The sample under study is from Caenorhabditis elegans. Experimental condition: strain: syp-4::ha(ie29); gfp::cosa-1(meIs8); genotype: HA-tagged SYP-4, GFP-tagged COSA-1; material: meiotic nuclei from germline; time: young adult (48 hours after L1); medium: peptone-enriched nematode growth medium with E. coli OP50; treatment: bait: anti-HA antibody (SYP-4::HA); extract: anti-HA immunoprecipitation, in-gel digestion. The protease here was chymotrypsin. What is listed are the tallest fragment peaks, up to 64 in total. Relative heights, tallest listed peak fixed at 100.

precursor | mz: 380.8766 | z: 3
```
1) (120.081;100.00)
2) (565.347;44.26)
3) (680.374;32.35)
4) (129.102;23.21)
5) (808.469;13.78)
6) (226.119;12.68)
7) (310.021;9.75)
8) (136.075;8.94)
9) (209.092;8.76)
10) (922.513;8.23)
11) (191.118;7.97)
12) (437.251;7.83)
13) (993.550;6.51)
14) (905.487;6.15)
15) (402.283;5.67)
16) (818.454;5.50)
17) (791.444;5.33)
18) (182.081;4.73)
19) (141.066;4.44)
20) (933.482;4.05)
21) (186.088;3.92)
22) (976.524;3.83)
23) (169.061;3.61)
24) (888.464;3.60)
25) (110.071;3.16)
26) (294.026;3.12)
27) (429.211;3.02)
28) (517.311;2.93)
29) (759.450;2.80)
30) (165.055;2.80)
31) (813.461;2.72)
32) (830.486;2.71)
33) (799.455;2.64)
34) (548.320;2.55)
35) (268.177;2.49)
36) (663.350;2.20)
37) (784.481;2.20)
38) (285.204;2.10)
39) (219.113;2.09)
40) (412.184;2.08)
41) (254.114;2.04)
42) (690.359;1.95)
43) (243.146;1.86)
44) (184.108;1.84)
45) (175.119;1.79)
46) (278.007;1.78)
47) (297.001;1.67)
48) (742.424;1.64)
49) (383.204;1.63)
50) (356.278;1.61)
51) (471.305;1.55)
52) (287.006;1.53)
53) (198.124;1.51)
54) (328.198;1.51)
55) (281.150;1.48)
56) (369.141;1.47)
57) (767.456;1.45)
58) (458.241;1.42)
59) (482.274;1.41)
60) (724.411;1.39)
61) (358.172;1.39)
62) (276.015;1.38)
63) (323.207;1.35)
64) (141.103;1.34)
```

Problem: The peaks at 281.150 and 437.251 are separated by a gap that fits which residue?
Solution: The difference is 156.101, which corresponds to arginine (R), residue mass 156.101.

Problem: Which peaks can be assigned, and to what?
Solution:
- imm. F, 120.081
- imm. Y, 136.075
- y1, 182.081
- AN internal, 186.088
- a2, 191.118
- b2, 219.113
- NK internal, 243.146
- y2, 281.150
- KR internal, 285.204
- NKD internal, 358.172
- ANKD internal, 429.211
- y3, 437.251
- y4-NH3, 548.320
- y4, 565.347
- y5-NH3, 663.350
- y5, 680.374
- y6-NH3, 791.444
- y6, 808.469
- y7-NH3, 905.487
- y7, 922.513
- y8-NH3, 976.524
- y8, 993.550

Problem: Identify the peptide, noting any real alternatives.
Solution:
#1 FANKDKRVY (0.99)

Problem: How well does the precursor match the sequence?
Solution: -0.7 ppm, based on a calculated m/z of 380.8769.

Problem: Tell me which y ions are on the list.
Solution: y1, y2, y3, y4, y5, y6, y7 and y8.

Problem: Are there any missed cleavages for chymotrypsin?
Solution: The count is 1, after F1.